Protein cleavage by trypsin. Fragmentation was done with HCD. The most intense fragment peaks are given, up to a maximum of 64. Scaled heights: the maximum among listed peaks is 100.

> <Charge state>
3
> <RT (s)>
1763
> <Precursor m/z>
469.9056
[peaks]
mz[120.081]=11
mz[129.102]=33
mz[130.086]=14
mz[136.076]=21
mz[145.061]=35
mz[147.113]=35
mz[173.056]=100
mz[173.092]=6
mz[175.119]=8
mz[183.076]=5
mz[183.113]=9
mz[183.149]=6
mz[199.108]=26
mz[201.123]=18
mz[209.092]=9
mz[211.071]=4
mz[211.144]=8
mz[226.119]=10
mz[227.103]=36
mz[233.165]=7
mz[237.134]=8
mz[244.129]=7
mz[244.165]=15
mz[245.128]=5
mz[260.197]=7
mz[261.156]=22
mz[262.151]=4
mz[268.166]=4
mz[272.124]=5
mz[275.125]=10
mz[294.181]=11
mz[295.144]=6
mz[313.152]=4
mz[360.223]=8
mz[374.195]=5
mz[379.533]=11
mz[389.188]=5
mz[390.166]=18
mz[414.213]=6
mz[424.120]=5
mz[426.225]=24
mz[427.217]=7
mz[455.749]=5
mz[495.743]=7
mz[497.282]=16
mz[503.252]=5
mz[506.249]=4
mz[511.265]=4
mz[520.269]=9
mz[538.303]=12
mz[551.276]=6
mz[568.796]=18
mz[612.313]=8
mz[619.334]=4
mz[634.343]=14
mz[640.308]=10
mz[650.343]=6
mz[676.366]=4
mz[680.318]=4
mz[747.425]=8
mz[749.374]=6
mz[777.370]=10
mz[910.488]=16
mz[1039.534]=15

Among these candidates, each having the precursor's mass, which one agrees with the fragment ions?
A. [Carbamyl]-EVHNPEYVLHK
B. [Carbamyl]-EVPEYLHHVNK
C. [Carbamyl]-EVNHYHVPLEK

B; [Carbamyl]-EVPEYLHHVNK. Looking at matched b and y ions, we get 4 for A, 13 for B and 4 for C.

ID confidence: almost certain, 99%
Identified fragments: 147.113 -> y1, 261.156 -> y2, 360.223 -> y3, 497.282 -> y4, 634.343 -> y5, 747.425 -> y6, 910.488 -> y7, 455.749 -> y7 2+, 1039.534 -> y8, 520.269 -> y8 2+, 568.796 -> y9 2+, 379.533 -> y9 3+, 173.056 -> b1, 272.124 -> b2, 129.102 -> y1-H2O, 130.086 -> y1-NH3, 511.265 -> y8-H2O 2+, 145.061 -> a1, 244.129 -> a2, 199.108 -> PE-CO internal, 209.092 -> PE-H2O internal, 227.103 -> PE internal, 237.134 -> HV internal, 275.125 -> HH internal, 374.195 -> HHV internal, 390.166 -> PEY internal, 414.213 -> YLH internal, 503.252 -> PEYL internal, 551.276 -> YLHH internal, 640.308 -> PEYLH internal, 777.370 -> PEYLHH internal, 136.076 -> imm. Y